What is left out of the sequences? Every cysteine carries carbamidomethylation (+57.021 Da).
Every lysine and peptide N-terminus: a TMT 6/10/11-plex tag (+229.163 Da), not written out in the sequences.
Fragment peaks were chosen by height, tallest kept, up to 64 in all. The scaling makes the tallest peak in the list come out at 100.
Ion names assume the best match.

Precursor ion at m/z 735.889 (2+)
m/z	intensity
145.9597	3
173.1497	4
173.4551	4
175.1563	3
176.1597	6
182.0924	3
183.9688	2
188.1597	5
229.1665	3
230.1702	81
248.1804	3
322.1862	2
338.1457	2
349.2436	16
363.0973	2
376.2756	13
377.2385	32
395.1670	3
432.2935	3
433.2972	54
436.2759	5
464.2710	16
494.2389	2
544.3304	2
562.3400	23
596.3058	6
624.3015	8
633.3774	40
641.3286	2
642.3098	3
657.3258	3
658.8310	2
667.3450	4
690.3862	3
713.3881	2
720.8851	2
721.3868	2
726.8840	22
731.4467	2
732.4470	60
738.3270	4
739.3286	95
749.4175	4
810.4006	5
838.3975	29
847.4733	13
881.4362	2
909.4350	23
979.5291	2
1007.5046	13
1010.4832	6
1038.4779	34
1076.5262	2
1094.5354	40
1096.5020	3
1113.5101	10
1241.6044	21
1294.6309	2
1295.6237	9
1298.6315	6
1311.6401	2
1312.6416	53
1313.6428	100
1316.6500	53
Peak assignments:
376.28  y1
433.30  y2
562.34  y3
633.38  y4
732.45  y5
847.47  y6
1007.50  y7
1094.54  y8
377.24  b1
464.27  b2
624.30  b3
739.33  b4
838.40  b5
909.44  b6
1038.48  b7
544.33  y3-H2O
1076.53  y8-H2O
349.24  a1
436.28  a2
596.31  a3
810.40  a5
881.44  a6
1010.48  a7
726.88  precursor-H2O^2+
363.10  int(SCD)
230.17  whole tag
Candidates:
  FSCDVAEGK 0.99
Molecular formula: C58[13C]8H105N13[15N]2O20S
Theoretical neutral mass: 1469.7590 Da
Share of listed intensity explained: 65%
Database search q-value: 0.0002
Order not fixed by the main ion series: none

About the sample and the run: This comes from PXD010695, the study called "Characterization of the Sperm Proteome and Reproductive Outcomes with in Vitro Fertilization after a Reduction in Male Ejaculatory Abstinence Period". Derived from Homo sapiens. Conditions of this sample: material: sperm from semen; clinical group: normal. The digestion used trypsin. MS instrument: Orbitrap Fusion | fragmentation: HCD.